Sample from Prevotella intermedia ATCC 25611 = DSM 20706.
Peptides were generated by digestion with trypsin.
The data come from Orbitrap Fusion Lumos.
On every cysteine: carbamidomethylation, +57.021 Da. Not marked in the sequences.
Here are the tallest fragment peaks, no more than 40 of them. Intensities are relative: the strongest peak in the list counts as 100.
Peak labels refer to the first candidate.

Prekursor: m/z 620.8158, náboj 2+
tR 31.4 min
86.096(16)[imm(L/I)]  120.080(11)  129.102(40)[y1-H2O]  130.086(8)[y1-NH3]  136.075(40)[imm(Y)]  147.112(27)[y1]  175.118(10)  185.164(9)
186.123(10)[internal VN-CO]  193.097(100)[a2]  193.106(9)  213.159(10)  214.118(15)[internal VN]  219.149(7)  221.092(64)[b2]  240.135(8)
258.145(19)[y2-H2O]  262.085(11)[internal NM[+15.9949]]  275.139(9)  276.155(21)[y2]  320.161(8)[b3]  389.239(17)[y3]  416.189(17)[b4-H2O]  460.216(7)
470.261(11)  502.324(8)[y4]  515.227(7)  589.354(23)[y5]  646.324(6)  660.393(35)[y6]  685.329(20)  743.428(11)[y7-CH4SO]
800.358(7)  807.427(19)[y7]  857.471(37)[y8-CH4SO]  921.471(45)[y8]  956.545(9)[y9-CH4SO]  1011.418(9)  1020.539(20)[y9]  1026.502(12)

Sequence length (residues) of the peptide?
The peptide is 11 residues long.

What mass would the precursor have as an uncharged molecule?
1239.617 Da, obtained as 2 × (m/z − 1.00728).

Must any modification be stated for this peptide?
Yes, it bears oxidation on M5.

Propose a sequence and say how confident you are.
GYVNM[+15.9949]ASLIEK
Assignment confidence: 0.99
Could also be: none